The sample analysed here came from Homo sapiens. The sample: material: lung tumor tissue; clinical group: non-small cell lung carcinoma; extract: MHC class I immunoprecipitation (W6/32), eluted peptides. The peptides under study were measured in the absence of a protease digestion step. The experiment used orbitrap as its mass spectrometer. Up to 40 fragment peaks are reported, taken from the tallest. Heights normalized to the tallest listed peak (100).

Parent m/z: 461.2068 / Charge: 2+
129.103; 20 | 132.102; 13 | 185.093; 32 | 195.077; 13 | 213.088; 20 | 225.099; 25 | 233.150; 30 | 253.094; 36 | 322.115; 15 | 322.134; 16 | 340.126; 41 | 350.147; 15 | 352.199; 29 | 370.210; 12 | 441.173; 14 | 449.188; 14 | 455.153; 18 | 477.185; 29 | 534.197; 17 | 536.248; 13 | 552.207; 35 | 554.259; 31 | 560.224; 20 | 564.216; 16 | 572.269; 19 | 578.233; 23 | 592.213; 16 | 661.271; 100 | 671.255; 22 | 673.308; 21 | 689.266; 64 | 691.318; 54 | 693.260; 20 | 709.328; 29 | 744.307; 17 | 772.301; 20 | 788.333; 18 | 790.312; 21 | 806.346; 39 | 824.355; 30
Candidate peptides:
- PDHSDHTL - confident, 99%
Mods: none
Elemental formula: C38H56N12O15
Calculated monoisotopic mass: 920.3988 Da
Bond coverage: 6 of 7
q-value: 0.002
Neutral mass: 920.399 Da
Residues whose order the peaks leave open: S4-D5
Assigned peaks:
129.103; 20 (?) | 132.102; 13 (y1) | 185.093; 32 (a2) | 195.077; 13 (b2-18) | 213.088; 20 (b2) | 225.099; 25 (int HS) | 233.150; 30 (y2) | 253.094; 36 (int DH) | 322.115; 15 (int DHS-18) | 322.134; 16 (?) | 340.126; 41 (int DHS) | 350.147; 15 (b3) | 352.199; 29 (y3-18) | 370.210; 12 (y3) | 441.173; 14 (int SDHT) | 449.188; 14 (?) | 455.153; 18 (int DHSD) | 477.185; 29 (int HSDH) | 534.197; 17 (b5-18) | 536.248; 13 (?) | 552.207; 35 (b5) | 554.259; 31 (y5-18) | 560.224; 20 (?) | 564.216; 16 (?) | 572.269; 19 (y5) | 578.233; 23 (?) | 592.213; 16 (?) | 661.271; 100 (a6) | 671.255; 22 (b6-18) | 673.308; 21 (?) | 689.266; 64 (b6) | 691.318; 54 (y6-18) | 693.260; 20 (?) | 709.328; 29 (y6) | 744.307; 17 (?) | 772.301; 20 (b7-18) | 788.333; 18 (?) | 790.312; 21 (b7) | 806.346; 39 (y7-18) | 824.355; 30 (y7)